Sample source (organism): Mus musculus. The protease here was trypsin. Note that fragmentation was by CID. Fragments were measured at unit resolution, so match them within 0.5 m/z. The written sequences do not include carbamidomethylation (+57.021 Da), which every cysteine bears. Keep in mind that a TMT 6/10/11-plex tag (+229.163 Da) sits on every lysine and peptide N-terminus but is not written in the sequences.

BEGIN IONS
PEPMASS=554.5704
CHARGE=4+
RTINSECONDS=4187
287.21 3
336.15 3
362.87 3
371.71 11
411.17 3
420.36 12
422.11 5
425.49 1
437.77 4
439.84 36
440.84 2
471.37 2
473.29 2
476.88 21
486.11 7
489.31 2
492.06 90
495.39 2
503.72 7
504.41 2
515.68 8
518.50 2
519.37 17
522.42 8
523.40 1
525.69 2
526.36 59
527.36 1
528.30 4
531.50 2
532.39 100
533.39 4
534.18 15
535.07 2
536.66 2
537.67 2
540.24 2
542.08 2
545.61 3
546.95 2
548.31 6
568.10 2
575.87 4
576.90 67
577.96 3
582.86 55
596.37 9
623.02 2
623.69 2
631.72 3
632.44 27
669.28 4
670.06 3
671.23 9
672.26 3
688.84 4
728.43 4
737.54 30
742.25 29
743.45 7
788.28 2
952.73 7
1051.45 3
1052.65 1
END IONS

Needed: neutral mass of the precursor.
2214.252 Da, which is the difference m/z − 1.00728 multiplied by 4.

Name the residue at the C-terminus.
The residue is lysine (K).

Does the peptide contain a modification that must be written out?
No modifications to list.

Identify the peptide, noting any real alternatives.
AGLAEAPLVTGQPGPGHGK
Certainty: 99%

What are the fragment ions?
y9++	532.39
y13+++	492.06
b10++	576.90
b9++	526.36
y10++	582.86
y7++	439.84
y13++ or b14-H2O++	737.54
b6	742.25
y11++	632.44
b8++	476.88
b7++	420.36
b6++	371.71
b11-H2O++	596.37
b5	671.23
y8++	503.72
b12++	669.28
y12++	688.84
b5 M+1	672.26
b9	1051.45

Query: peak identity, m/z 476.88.
m/z 476.88 represents b8++, namely the first 8 residues (AGLAEAPL), charge 2+.

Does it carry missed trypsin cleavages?
There are none.